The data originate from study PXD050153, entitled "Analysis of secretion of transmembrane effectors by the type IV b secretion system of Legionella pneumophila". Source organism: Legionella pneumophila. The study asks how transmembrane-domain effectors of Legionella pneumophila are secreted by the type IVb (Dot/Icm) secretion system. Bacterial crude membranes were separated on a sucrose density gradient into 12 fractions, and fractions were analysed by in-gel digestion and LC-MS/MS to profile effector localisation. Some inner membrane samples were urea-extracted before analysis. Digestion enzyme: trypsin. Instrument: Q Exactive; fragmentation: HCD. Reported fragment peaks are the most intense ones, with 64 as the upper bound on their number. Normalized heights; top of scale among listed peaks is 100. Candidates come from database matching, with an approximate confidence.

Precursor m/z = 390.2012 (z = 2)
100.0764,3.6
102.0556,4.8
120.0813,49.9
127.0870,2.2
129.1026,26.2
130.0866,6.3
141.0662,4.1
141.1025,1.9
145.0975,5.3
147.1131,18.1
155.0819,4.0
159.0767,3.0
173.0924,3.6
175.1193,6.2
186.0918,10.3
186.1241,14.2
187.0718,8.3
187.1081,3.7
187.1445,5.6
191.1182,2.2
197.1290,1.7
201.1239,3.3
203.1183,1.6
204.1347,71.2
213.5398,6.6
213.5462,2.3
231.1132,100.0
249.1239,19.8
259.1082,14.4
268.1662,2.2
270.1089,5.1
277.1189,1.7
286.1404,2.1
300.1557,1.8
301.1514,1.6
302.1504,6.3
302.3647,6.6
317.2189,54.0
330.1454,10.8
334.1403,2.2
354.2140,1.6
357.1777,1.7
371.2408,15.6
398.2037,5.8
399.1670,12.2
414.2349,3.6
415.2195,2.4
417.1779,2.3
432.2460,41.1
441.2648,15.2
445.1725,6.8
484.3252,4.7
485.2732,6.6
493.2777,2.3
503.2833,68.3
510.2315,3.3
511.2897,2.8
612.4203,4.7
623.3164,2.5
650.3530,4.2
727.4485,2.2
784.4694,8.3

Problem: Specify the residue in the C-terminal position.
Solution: K = lysine.

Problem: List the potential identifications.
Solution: EFADLGK (99%)

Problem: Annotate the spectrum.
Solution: 102.0556 is a1, 120.0813 is imm. F, 129.1026 is y1-H2O, 130.0866 is y1-NH3, 147.1131 is y1, 159.0767 is internal AD-CO, 186.1241 is y2-H2O, 187.0718 is internal AD, 187.1081 is y2-NH3, 204.1347 is y2, 249.1239 is a2, 259.1082 is b2-H2O, 277.1189 is b2, 286.1404 is internal DLG, 300.1557 is internal ADL, 317.2189 is y3, 330.1454 is b3-H2O, 334.1403 is internal FAD, 357.1777 is internal ADLG, 414.2349 is y4-H2O, 415.2195 is y4-NH3, 432.2460 is y4, 445.1725 is b4-H2O, 485.2732 is y5-H2O, 503.2833 is y5, 650.3530 is y6

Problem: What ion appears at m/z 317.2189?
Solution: Ion y3 is the peak at m/z 317.2189: the last 3 residues (LGK), charge 1+.

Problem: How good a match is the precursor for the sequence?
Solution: We calculate m/z 390.2003, so the error is +2.2 ppm.

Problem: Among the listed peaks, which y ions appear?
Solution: y1, y2, y3, y4, y5 and y6.

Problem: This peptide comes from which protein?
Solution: Outer membrane beta-barrel protein (O6C86_01970, A0AAP3HBY8), residues 221 to 227; the same sequence is also encoded elsewhere (other genes: 5).